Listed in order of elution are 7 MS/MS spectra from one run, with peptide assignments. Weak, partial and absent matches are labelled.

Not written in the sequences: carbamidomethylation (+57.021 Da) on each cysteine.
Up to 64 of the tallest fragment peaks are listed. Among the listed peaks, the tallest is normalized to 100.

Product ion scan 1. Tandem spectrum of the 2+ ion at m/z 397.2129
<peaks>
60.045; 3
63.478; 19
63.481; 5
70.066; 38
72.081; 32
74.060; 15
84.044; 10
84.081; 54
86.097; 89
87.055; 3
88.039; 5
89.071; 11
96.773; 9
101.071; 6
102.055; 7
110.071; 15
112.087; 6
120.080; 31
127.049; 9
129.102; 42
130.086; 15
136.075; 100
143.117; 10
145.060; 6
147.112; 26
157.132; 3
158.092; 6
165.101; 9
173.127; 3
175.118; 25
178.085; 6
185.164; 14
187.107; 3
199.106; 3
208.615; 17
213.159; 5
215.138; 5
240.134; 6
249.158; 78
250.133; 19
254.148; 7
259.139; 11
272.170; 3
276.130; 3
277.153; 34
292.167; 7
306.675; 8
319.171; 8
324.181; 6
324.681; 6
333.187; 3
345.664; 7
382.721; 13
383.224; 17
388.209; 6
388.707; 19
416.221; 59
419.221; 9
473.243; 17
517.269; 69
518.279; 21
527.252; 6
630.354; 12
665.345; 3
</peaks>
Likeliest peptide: YLTPSGR (0.70); alternatively something unlisted (0.30)
Matched peaks: 136.075 (imm. Y); 86.097 (imm. L/I); 249.158 (a2); 517.269 (y5); 416.221 (y4); 70.066 (imm. P); 277.153 (b2); 175.118 (y1); 250.133 (y5-H2O++); 208.615 (y4++); 74.060 (imm. T); 630.354 (y6); 259.139 (y5++); 127.049 (int(SG-H2O)); 306.675 (y6-H2O++); 319.171 (y3); 388.209 (precursor-H2O++); 145.060 (int(SG)); 158.092 (y1-NH3); 112.087 (imm. R-NH3); 215.138 (int(LT)); 60.045 (imm. S); 199.106 (int(TP))

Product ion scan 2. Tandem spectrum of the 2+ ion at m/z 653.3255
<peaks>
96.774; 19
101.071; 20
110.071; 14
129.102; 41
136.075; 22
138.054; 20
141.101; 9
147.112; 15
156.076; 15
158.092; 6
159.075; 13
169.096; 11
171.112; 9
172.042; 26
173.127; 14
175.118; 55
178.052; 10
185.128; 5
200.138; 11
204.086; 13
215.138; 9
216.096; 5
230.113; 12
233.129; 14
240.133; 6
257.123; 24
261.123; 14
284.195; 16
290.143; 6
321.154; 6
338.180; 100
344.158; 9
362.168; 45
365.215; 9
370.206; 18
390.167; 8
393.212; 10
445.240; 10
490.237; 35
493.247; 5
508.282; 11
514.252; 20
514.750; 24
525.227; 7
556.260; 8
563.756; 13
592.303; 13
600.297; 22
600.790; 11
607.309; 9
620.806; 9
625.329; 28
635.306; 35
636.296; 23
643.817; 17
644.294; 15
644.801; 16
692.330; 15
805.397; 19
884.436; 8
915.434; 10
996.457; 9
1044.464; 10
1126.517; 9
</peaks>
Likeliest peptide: no reliable match

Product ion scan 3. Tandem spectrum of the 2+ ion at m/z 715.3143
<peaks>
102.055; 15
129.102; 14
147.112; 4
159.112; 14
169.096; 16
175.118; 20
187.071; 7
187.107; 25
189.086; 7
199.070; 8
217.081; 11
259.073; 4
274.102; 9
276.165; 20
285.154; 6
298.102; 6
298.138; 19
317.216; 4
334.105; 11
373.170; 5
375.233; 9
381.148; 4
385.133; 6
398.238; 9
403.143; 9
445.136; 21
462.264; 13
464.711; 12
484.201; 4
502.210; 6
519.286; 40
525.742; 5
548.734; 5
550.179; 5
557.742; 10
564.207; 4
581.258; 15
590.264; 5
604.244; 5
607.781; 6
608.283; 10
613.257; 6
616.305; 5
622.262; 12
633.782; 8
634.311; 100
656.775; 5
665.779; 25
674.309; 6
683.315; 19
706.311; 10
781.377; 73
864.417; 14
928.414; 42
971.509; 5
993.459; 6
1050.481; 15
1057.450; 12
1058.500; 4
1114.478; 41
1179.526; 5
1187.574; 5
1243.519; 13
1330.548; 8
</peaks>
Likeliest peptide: unassigned

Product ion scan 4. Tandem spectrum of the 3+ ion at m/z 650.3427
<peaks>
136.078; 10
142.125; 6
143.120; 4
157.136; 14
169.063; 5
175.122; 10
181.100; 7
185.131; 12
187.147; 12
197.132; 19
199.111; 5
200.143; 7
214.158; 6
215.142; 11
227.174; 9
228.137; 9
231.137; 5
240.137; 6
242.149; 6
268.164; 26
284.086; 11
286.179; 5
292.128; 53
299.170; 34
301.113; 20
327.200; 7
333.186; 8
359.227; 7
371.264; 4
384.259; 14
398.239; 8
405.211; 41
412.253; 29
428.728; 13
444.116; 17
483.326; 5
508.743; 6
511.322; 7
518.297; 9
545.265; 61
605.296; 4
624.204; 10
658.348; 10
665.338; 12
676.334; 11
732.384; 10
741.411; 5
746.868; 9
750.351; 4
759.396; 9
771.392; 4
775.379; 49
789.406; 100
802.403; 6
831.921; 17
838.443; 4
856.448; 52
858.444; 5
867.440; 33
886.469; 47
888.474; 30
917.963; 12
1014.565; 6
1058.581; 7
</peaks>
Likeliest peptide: none found

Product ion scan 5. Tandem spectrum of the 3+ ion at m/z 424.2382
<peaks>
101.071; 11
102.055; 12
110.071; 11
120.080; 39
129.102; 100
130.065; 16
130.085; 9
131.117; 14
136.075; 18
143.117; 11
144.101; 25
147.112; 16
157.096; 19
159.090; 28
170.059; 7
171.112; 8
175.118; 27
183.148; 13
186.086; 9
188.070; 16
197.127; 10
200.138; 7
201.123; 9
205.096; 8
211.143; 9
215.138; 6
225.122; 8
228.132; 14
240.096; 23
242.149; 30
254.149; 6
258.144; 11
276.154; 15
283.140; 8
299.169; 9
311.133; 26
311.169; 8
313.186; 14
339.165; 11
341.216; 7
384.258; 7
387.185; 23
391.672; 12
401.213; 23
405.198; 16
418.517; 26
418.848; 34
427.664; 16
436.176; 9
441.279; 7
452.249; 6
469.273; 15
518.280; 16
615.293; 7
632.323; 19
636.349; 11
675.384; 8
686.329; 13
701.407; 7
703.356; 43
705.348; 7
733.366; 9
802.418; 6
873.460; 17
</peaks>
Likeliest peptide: QIGVAVIWNDR (0.60); alternatively something unlisted (0.40)
Matched peaks: 703.356 (y5); 242.149 (b2); 159.090 (imm. W); 175.118 (y1); 873.460 (y7); 469.273 (b5); 228.132 (int(GVA)); 686.329 (y5-NH3); 101.071 (a1); 299.169 (b3); 225.122 (b2-NH3); 341.216 (int(IGVA)); 441.279 (a5); 452.249 (b5-NH3); 802.418 (y6)

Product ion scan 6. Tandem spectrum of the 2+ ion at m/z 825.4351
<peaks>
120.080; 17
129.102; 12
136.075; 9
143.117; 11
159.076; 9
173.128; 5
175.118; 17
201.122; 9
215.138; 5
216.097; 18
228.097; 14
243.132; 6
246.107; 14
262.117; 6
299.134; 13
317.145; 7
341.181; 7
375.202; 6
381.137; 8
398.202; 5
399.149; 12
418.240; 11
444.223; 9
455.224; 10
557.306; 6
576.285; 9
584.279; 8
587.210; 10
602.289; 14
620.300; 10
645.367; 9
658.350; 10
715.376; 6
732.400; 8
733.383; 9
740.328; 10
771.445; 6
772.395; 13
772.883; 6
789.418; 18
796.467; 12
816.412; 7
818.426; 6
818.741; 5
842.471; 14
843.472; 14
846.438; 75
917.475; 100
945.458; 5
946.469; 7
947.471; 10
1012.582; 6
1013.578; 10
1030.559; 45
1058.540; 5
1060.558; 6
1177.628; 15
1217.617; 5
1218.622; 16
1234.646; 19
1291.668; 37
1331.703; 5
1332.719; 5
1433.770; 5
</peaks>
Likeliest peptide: none found

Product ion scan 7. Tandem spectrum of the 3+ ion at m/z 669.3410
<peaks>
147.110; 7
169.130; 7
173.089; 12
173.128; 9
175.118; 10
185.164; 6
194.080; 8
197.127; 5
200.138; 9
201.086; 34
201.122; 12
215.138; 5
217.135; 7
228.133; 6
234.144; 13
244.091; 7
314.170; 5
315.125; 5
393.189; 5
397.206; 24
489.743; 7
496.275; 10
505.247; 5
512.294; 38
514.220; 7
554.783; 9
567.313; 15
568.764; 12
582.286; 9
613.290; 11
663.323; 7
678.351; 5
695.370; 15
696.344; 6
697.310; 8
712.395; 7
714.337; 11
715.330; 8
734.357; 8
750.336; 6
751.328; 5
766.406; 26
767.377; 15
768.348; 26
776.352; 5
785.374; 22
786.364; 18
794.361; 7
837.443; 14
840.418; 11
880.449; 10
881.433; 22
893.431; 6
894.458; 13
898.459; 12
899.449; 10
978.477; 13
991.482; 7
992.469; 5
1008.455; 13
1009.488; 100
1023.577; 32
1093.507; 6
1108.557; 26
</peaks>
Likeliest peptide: not identified

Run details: Conditions of this sample: organism: Synechococcus; treatment: cyanophage infection. The protein sample was treated with trypsin for digestion. Acquisition: HCD on Q Exactive.